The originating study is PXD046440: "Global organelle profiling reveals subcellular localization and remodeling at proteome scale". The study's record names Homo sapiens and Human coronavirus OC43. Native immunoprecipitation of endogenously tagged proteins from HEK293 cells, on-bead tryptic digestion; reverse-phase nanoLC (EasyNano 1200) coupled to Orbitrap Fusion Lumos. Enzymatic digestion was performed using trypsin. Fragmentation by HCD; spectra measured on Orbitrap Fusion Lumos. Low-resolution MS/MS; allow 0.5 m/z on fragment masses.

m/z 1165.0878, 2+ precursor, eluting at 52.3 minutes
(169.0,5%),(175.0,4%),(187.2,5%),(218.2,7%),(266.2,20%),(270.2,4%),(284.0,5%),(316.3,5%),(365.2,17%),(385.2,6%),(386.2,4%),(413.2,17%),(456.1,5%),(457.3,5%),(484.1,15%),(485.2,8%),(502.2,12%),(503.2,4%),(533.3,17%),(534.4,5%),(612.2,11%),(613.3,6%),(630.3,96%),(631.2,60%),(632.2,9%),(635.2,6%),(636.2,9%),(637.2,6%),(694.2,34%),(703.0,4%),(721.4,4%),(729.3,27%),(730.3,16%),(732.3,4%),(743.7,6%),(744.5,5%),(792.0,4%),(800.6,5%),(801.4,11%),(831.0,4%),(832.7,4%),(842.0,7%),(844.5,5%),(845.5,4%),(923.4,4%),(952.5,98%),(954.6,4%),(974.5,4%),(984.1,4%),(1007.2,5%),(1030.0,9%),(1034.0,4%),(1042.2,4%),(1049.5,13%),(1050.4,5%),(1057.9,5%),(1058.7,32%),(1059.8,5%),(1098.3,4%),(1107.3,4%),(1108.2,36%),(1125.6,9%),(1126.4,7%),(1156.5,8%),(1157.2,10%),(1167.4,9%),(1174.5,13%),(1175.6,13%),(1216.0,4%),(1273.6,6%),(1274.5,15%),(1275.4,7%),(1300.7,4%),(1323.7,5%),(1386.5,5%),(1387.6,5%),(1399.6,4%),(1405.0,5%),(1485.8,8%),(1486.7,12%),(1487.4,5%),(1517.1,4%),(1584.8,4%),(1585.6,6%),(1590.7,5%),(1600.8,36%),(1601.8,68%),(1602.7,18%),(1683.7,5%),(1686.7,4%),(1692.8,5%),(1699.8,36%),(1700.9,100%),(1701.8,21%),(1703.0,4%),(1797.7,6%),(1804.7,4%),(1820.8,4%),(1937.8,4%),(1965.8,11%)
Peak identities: 187.2 -> a2 | 218.2 -> y2 | 284.0 -> a3 | 365.2 -> y3 | 456.1 -> a5 | 484.1 -> b5 | 533.3 -> y5 | 534.4 -> y5 isotope | 612.2 -> y6-H2O | 630.3 -> y6 | 694.2 -> b7 | 729.3 -> y7 | 730.3 -> y7 isotope | 844.5 -> y8 | 1485.8 -> b13 | 1600.8 -> b14 | 1699.8 -> b15
Candidates, best first:
- DVPDGPLLREETYDVPPAFAK 0.99
Modified residues: none | Elemental formula: C106H161N25O34 | Calculated mass: 2328.1638 Da | Mass error: -1.2 ppm | Matched intensity: 27% | Bond coverage: 8 of 20 | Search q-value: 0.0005 | Protein: Breast cancer anti-estrogen resistance protein 1 (BCAR1, P56945) | Measured neutral mass: 2328.161 Da | Residues whose order the peaks leave open: D1-G5, P6-L7, L8-Y13, P17-A18, A20-K21